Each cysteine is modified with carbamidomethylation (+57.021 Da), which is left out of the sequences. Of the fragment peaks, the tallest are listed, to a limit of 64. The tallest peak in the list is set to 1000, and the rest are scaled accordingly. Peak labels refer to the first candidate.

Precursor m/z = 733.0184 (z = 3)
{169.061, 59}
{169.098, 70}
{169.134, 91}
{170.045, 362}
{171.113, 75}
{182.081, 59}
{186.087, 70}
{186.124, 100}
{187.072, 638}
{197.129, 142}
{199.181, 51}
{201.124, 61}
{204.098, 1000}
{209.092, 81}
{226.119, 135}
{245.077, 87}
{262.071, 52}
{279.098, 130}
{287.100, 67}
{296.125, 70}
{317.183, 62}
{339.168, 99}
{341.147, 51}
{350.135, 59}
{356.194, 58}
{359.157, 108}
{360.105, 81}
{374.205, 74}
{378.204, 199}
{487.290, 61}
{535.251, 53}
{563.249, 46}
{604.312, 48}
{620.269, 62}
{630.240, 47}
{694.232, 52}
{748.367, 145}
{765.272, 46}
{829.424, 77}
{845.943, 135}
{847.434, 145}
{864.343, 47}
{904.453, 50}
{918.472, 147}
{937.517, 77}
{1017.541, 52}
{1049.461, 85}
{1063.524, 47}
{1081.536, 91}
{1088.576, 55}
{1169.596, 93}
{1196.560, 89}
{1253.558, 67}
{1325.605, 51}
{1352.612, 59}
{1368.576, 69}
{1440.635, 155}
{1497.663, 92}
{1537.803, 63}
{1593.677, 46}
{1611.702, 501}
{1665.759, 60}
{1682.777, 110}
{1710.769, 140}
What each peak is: 204.10 is y2 +GQ, 317.18 is y3 +I, 374.21 is y4 +G, 487.29 is y5 +I, 359.16 is b3 +DKD, 563.25 is b5 +GF, 620.27 is b6 +G, 748.37 is b7 +K, 847.43 is b8 +V, 918.47 is b9 +A, 1081.54 is b10 +Y, 1196.56 is b11 +D, 1325.61 is b12 +E, 1440.64 is b13 +D, 1497.66 is b14 +G, 1611.70 is b15 +N, 1710.77 is b16 +V, 186.09 is y2-18, 187.07 is y2-17, 356.19 is y4-18, 226.12 is b2-18, 341.15 is b3-18, 829.42 is b8-18, 1063.52 is b10-18, 1593.68 is b15-18, 535.25 is a5, 1682.78 is a16, 171.11 is internal-VA, 186.12 is internal-GK, 245.08 is internal-DE, 279.10 is internal-YD, 287.10 is internal-DGN, 350.14 is internal-AYD, 360.11 is internal-DED
Best hit: DKDGFGKVAYDEDGNVIGIGQ (confident, 99%)
Mods: none | Chemical formula: C95H145N25O35 | Mass error: -0.1 ppm | Share of listed intensity explained: 66% | Backbone bonds with an ion: 16 of 20 | Observed mass: 2196.033 Da | Termini: one end was not made by the enzyme | Order not fixed by the main ion series: D1-D3, G4-F5, G20-Q21

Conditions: Derived from Caenorhabditis elegans. The sample: strain: syp-4::ha(ie29); gfp::cosa-1(meIs8); genotype: HA-tagged SYP-4, GFP-tagged COSA-1; material: meiotic nuclei from germline; time: young adult (48 hours after L1); medium: peptone-enriched nematode growth medium with E. coli OP50; treatment: bait: anti-HA antibody (SYP-4::HA); extract: anti-HA immunoprecipitation, in-gel digestion. Cleaved with chymotrypsin.